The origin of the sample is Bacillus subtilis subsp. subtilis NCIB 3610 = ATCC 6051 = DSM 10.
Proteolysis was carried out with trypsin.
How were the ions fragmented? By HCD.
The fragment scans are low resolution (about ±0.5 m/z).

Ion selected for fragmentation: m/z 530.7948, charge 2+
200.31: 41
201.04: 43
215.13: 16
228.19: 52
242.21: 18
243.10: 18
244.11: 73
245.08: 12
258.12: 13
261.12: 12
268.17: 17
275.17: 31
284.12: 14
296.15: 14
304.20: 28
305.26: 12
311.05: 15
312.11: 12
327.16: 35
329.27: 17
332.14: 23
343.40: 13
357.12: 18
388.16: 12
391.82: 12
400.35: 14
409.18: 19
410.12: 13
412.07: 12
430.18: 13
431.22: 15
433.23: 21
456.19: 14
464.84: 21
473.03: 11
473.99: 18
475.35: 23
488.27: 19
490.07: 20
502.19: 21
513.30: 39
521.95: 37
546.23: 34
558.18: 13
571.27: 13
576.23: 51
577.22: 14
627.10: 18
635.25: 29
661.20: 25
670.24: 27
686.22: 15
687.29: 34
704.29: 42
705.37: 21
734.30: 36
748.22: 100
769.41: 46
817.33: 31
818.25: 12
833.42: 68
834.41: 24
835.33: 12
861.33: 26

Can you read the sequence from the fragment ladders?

The precursor, m/z 530.7948 with charge state 2+, has neutral mass 1059.575 Da.

From a start of water plus a proton (19.018), the y ions read from the C-terminal end:
y2 261.12: +242.10 = a gap consistent with E + L/I, or K/Q + N
y3 332.14: +71.02 = A
y4 431.22: +99.08 = V
y5 488.27: +57.05 = G
y6 635.25: +146.98 = a mass that would fit F, or M(+15.99)
y7 734.30: +99.05 = V
y8 833.42: +99.12 = V
MH+ minus the last y ion: 227.16 = a gap consistent with A + R, or K/Q + V, or L/I + N

Reading from the N-terminal end, the b series starts at a proton (1.007):
b2 228.19: +227.18 = a gap consistent with A + R, or K/Q + V, or L/I + N
b3 327.16: +98.97 = V

What the steps support is <gap 227.18>VV<gap 146.98>GVA<gap 242.10>; they leave the rest open.

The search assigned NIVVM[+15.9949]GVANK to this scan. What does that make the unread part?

227.18 = NI (calculated 227.127)
146.98 = M[+15.9949] (calculated 147.035)
242.10 = NK (calculated 242.138)
Calculated mass 1059.575 Da; observed 1059.575 Da.

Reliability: near certain, 99%
Fragment matches:
- 833.42: y8
- 228.19: b2
- 521.95: precursor-H2O^2+
- 734.30: y7
- 327.16: b3
- 635.25: y6
- 834.41: y8 13C
- 332.14: y3
- 409.18: b4-NH3
- 488.27: y5
- 431.22: y4
- 261.12: y2